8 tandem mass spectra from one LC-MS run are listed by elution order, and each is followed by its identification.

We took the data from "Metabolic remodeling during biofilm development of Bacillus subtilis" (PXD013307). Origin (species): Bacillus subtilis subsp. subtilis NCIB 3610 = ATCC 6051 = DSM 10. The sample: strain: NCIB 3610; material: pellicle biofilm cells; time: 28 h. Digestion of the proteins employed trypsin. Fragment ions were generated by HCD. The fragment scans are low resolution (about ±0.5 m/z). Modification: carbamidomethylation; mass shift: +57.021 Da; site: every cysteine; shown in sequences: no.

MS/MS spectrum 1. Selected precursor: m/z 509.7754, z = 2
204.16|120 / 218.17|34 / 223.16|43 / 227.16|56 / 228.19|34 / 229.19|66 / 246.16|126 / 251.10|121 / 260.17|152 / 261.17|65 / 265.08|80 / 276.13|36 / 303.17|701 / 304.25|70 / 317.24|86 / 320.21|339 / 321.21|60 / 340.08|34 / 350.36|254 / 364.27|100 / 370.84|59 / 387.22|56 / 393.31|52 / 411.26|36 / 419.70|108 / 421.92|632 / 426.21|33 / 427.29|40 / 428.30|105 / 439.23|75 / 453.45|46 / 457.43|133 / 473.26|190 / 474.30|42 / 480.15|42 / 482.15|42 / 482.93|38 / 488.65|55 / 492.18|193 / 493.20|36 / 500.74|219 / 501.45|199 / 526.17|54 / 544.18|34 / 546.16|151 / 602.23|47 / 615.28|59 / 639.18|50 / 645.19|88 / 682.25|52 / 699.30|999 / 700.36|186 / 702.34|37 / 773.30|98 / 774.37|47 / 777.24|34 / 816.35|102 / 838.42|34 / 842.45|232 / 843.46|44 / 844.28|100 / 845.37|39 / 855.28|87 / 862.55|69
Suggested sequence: YRPEVQAR
Certainty: firm
Protein match: scyllo-inositol 2-dehydrogenase (NADP(+)) IolW (iolW, O32223)
Labelled peaks: 699.30 y6, 303.17 b2-NH3, 320.21 b2, 350.36 y6++, 500.74 precursor-H2O++, 473.26 y4, 700.36 y6 isotope, 546.16 b4, 246.16 y2, 428.30 y7++, 816.35 a7, 844.28 b7, 773.30 b6, 645.19 b5, 855.28 y7, 682.25 y6-NH3, 602.23 y5, 774.37 b6 isotope, 474.30 y4 isotope, 845.37 b7 isotope, 838.42 y7-NH3

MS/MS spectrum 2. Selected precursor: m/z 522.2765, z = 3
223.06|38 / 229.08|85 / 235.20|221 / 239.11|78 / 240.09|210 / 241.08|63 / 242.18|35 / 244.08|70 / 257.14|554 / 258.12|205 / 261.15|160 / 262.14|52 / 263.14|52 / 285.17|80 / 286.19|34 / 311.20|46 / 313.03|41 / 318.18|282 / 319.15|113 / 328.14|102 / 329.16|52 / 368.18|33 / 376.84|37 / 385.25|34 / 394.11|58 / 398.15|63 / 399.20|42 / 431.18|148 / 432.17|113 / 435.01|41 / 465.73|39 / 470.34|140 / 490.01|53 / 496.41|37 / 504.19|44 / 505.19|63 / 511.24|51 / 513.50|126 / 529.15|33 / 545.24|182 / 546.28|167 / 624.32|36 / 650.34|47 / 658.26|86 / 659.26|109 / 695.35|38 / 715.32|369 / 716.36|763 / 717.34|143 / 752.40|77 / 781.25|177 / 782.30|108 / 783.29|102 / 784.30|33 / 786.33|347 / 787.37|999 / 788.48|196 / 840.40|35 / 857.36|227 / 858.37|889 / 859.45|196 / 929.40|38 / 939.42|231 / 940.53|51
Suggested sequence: KSPSSYYGAIIHNK
Certainty: good
Protein match: Poly(glycerol-phosphate) alpha-glucosyltransferase (tagE, P13484)
Labelled peaks: 261.15 y2, 285.17 a3, 752.40 y7, 511.24 y4, 650.34 b6, 695.35 y6, 376.84 y7++, 624.32 y5

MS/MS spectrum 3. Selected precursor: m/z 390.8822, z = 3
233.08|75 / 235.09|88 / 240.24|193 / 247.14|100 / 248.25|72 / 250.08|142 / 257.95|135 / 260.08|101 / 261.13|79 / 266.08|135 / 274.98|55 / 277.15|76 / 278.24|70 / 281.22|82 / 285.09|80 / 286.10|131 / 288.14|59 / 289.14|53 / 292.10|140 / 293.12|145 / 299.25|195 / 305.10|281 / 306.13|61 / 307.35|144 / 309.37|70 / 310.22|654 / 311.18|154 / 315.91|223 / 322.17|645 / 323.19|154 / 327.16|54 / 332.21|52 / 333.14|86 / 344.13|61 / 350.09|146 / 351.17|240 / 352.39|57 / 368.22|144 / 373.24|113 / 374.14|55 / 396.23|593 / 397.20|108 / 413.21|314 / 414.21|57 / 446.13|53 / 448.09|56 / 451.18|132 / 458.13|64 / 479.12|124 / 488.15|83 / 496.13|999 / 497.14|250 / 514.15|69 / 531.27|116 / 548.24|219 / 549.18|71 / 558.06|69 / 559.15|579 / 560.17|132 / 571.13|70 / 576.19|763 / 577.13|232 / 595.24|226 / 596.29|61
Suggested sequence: KGLNYVWYK
Certainty: good
Protein match: Oligopeptide-binding protein AppA (appA, P42061)
Labelled peaks: 496.13 y3, 576.19 b5, 310.22 y2, 413.21 b4, 497.14 y3 isotope, 577.13 b5 isotope, 595.24 y4, 299.25 b3, 596.29 y4 isotope, 414.21 b4 isotope

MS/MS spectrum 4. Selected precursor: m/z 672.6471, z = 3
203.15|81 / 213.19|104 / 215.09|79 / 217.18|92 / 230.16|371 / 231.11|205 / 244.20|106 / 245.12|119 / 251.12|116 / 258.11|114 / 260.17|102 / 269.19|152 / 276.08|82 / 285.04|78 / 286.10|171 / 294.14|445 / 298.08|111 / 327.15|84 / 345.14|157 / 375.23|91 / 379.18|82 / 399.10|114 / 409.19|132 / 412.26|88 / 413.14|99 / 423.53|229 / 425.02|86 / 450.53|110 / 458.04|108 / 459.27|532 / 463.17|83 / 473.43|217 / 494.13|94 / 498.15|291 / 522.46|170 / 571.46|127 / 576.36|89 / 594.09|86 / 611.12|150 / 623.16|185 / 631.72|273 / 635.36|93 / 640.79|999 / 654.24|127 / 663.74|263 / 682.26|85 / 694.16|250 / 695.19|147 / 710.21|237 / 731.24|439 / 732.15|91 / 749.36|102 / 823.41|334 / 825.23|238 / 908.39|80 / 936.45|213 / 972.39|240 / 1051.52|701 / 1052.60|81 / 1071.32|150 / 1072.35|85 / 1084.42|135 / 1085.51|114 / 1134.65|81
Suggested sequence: [-17.0265]-QADEGKHPVVFMAEDTMK
Certainty: firm
Protein match: Putative phosphatase YkrA (ykrA, Q45494)
Labelled peaks: 731.24 b7-H2O, 694.16 y6, 972.39 y8, 825.23 y7, 473.43 b9++, 623.16 y5, 1071.32 y9, 695.19 y6 isotope, 298.08 b3, 749.36 b7, 413.14 y7++, 494.13 y4, 375.23 b7++, 1072.35 y9 isotope, 379.18 y3, 908.39 y16-H2O++

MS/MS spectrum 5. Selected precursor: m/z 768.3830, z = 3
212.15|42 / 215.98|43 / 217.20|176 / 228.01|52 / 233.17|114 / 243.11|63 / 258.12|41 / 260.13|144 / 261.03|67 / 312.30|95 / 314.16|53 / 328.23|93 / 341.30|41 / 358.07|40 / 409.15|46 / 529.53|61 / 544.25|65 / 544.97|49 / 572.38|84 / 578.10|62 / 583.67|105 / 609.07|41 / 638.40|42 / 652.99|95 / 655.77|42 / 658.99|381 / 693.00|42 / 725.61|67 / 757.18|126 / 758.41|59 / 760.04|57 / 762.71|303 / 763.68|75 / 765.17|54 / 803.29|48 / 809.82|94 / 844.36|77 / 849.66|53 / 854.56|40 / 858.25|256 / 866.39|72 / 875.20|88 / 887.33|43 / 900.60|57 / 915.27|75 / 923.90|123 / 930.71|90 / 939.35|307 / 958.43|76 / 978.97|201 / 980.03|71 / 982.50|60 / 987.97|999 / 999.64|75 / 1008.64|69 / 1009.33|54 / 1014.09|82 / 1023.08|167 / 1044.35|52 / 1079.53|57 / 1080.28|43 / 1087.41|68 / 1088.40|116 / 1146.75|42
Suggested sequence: ESIPPYERDEERVWQELK
Certainty: good
Protein match: ESX secretion system protein YukC (yukC, P71070)
Labelled peaks: 987.97 y15++, 658.99 y15+++, 939.35 y14++, 762.71 precursor-H2O+++, 978.97 y15-NH3++ or y15-H2O++, 217.20 b2, 260.13 y2, 958.43 y7, 243.11 y2-NH3, 409.15 b4-H2O

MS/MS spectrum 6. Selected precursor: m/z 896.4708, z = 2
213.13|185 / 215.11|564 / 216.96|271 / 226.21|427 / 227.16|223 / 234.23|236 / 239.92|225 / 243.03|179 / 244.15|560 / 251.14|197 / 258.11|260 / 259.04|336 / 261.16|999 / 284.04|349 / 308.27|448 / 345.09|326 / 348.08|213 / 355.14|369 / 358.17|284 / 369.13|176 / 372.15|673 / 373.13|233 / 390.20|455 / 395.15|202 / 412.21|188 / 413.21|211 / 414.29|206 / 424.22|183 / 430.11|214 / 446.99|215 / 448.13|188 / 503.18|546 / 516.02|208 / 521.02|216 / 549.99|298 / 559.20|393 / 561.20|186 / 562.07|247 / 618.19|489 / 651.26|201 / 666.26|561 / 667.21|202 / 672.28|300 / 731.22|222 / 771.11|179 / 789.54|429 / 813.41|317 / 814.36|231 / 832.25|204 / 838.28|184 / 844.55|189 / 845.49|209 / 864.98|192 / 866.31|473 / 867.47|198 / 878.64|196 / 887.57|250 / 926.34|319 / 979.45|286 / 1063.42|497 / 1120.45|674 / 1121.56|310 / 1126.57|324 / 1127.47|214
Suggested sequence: LTSEQIGHLFYLENK
Certainty: firm
Protein match: Uncharacterized protein YtbQ (ytbQ, P53560)
Labelled peaks: 261.16 y2, 1120.45 y9, 215.11 b2, 666.26 y5, 503.18 y4, 1063.42 y8, 866.31 b8, 390.20 y3, 789.54 y13++, 559.20 b5, 284.04 b3-H2O, 1126.57 b10, 926.34 y7, 813.41 y6, 1121.56 y9 isotope, 672.28 b6, 979.45 b9, 887.57 precursor-H2O++, 1127.47 b10 isotope, 413.21 b4-H2O, 667.21 y5 isotope, 867.47 b8 isotope, 243.03 y2-H2O

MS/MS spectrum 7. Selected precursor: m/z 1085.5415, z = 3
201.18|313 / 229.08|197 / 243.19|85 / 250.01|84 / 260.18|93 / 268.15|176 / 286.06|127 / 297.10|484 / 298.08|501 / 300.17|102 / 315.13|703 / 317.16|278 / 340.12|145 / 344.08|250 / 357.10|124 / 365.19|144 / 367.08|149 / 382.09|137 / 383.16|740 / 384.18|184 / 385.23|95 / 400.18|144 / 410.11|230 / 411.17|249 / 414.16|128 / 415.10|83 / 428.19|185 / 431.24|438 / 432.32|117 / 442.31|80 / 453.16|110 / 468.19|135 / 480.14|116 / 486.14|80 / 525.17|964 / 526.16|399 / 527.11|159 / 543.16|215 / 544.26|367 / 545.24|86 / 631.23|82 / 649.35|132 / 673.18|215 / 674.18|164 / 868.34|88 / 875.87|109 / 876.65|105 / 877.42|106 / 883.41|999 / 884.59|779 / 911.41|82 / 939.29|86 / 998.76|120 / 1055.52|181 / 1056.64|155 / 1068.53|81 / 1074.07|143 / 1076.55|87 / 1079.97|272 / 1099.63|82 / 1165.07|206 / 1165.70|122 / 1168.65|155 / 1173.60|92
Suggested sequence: QADIDPSTVTYIEAHGTGTELGDPIEINGLK
Certainty: firm
Protein match: Polyketide synthase PksJ (pksJ, P40806)
Labelled peaks: 883.41 y8, 525.17 b5-H2O, 315.13 b3, 298.08 b3-NH3, 297.10 b3-H2O, 431.24 y4, 526.16 b5-H2O isotope, 544.26 y5, 317.16 y3, 411.17 b4-NH3, 410.11 b4-H2O, 543.16 b5, 1165.07 y22++, 428.19 b4, 1055.52 y10, 1168.65 y11, 400.18 a4, 649.35 y12++, 414.16 y4-NH3, 432.32 y4 isotope, 875.87 y17++, 300.17 y3-NH3, 260.18 y2, 545.24 y5 isotope, 911.41 y18++, 442.31 y8++

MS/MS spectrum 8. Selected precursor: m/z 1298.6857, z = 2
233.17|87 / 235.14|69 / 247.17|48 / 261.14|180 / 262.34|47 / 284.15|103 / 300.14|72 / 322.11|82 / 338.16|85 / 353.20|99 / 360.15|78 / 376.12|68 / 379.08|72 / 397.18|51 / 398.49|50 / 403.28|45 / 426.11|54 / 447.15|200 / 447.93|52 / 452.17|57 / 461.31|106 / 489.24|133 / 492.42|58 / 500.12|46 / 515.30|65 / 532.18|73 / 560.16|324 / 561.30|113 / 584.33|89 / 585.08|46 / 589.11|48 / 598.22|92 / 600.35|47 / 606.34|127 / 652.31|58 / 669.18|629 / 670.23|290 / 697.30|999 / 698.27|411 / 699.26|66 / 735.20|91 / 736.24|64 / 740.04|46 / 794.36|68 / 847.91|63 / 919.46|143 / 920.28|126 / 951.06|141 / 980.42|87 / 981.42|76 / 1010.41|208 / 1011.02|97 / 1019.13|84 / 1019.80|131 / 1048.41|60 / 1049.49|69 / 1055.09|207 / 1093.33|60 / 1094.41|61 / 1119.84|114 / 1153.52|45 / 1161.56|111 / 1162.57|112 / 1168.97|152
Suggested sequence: IFVEAHPWIENVLEAIENLGFR
Certainty: firm
Protein match: Sporulation-control protein spo0M (spo0M, P71088)
Labelled peaks: 697.30 b6, 669.18 b11++, 698.27 b6 isotope, 560.16 b5, 261.14 b2, 919.46 y8, 489.24 b4, 606.34 y5, 561.30 b5 isotope, 1161.56 y10, 461.31 a4, 735.20 y6, 980.42 b8, 233.17 a2, 1019.13 y17++, 322.11 y2, 360.15 b3, 532.18 a5, 379.08 y3, 794.36 b7, 1048.41 y9